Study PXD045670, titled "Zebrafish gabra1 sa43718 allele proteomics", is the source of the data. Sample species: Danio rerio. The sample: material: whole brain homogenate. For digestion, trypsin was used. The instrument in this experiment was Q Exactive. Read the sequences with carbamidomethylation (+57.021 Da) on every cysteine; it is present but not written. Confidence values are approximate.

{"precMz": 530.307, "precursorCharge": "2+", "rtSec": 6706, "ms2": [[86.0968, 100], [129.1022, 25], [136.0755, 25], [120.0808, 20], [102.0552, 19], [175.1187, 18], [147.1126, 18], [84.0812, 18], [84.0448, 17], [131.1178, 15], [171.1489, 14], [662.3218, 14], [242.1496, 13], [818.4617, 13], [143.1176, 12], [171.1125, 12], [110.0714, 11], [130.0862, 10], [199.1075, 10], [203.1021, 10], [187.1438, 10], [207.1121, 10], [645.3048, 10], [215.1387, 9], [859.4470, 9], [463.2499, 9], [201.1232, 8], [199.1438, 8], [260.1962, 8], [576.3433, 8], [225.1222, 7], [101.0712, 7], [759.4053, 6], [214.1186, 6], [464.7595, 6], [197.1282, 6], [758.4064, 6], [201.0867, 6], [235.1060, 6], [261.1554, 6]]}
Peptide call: LQEILTNTK [99%]
Formula: C46H82N12O16; Cleavages seen: 3 of 8; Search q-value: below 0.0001; Neutral mass: 1058.599 Da
Marked peaks: 84.0448 (E-H2O immonium), 84.0812 (K-NH3 immonium), 86.0968 (L/I immonium), 101.0712 (Q immonium), 102.0552 (E immonium), 129.1022 (y1-H2O), 130.0862 (y1-NH3), 147.1126 (y1), 225.1222 (b2-NH3), 242.1496 (b2), 463.2499 (y4), 464.7595 (y8-H2O 2+), 818.4617 (y7)